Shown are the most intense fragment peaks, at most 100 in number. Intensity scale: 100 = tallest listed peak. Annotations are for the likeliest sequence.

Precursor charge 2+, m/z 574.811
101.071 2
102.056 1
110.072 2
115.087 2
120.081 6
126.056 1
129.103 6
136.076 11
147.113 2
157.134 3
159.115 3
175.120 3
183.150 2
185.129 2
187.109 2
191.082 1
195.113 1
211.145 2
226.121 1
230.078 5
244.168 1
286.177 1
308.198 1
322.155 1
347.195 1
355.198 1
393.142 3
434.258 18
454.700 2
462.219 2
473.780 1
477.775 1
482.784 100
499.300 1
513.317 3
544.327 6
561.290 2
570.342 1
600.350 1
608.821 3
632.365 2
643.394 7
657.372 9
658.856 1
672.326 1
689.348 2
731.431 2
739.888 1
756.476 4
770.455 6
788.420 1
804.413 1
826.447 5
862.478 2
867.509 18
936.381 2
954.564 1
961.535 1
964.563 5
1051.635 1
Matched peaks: immonium Y 136.076; y1 175.120; b2 230.078; b3 393.142; y5 544.327; y6 643.394; y7 756.476
Candidate: DNYLVGVVNR, probability 0.90
Protein: Precorrin-2 C-20 methyltransferase (cbiL, Q6M0F2); Protein's organism: Methanococcus maripaludis; Order not fixed by the main ion series: D1-N2, G6-N9
Probably co-isolated: ALPPLGSPAGLR, charge 2, m/z 574.85; its peaks: b2 185.129; y5 513.317; y6 600.350; y7 657.372; y8 770.455; y9 867.509; y10 964.563

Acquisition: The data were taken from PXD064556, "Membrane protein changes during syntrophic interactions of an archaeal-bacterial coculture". Species listed for the study: Nitratidesulfovibrio vulgaris str. Hildenborough and Methanococcus maripaludis S2. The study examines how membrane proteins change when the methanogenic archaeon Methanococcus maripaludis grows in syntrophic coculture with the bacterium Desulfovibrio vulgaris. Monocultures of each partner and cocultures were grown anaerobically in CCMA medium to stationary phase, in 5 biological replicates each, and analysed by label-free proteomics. Sample conditions: material: whole cells; medium: CCMA medium, anaerobic, 37 °C; time: stationary phase. Cleaved with trypsin. Fragmentation by HCD; spectra measured on Orbitrap Exploris 480.